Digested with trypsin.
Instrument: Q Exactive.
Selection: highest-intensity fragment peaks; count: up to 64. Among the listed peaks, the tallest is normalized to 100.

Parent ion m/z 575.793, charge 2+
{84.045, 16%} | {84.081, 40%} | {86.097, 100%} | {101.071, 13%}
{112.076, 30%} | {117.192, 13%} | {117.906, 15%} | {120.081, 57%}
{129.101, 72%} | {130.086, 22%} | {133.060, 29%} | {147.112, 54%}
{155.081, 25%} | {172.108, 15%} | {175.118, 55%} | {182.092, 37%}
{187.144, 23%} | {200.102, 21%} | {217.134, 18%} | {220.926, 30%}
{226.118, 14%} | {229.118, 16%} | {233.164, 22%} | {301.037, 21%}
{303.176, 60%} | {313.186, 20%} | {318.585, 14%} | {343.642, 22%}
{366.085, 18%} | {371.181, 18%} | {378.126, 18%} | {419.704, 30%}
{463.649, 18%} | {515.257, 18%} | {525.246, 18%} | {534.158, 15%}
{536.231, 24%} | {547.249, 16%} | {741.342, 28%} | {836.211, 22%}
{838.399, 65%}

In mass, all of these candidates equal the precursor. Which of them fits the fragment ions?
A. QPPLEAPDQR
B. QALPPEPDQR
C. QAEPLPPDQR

(B)
b and y ions that find a matching peak: 4 for A, 9 for B and 4 for C.

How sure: 0.99
Identified fragments: 84.045: Imm-E-H2O | 86.097: Imm-L/I | 101.071: a1 | 172.108: a2 | 175.118: y1 | 182.092: b2-H2O | 200.102: b2 | 303.176: y2 | 313.186: b3 | 371.181: y6^2 | 419.704: y7^2 | 515.257: y4 | 536.231: int PPEPD | 741.342: y6 | 838.399: y7